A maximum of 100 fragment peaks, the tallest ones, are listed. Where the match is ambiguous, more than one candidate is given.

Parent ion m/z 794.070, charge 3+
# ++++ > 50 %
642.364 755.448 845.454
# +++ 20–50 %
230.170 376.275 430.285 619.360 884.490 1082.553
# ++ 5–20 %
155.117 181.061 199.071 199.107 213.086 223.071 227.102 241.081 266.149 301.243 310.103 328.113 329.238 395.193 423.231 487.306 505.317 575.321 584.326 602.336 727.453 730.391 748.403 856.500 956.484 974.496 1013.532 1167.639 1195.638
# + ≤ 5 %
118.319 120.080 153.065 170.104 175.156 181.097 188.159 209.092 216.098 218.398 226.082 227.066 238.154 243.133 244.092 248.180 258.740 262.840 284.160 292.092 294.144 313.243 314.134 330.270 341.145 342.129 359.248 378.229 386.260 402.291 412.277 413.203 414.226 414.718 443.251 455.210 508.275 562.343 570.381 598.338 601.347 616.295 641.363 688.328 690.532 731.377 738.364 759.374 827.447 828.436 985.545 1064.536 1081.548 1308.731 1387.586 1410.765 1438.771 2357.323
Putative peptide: (tmt)-VTPDIEES(ph)LLEPENEK(tmt) (99%)
Chemical formula: C95[13C]8H169N20[15N]2O39P; Calculated mass: 2379.1864 Da; Explained intensity: 78%; Protein: Scaffold attachment factor B2 (SAFB2, Q14151); Residues: 200-215; Order not shown by the fragments: P3-D4, S8-L10
Assigned peaks:
  181.097 internal TP-18
  199.107 internal TP
  209.092 internal EP-18
  213.086 internal PD
  216.098 internal EN-28
  226.082 internal EN-18
  227.102 internal EP
  230.170 cleaved tag
  243.133 internal IE
  244.092 internal EN
  301.243 a1
  314.134 internal TPD
  329.238 b1
  341.145 internal PEN
  359.248 y1-17
  376.275 y1
  402.291 a2
  412.277 b2-18
  414.226 y5-18^2
  414.718 y5-17^2
  423.231 y5^2
  430.285 b2
  455.210 internal PDIE
  487.306 y2-18
  505.317 y2
  601.347 y3-18
  602.336 y3-17
  619.360 y3
  642.364 b4
  727.453 a5
  730.391 y4-18
  731.377 y4-17
  748.403 y4
  755.448 b5
  827.447 y5-18
  828.436 y5-17
  845.454 y5
  856.500 a6
  884.490 b6
  956.484 y6-18
  974.496 y6
  985.545 a7
  1013.532 b7
  1082.553 b8-98
  1195.638 b9-98
  1308.731 b10-98

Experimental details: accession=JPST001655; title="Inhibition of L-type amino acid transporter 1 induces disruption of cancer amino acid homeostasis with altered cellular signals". Species: Homo sapiens. The sample: material: biliary tract cancer cells; strain: KKU-055; time: 30 min; extract: Fe(III)-IMAC phosphopeptide enrichment. Digested with trypsin. Measured on Q Exactive.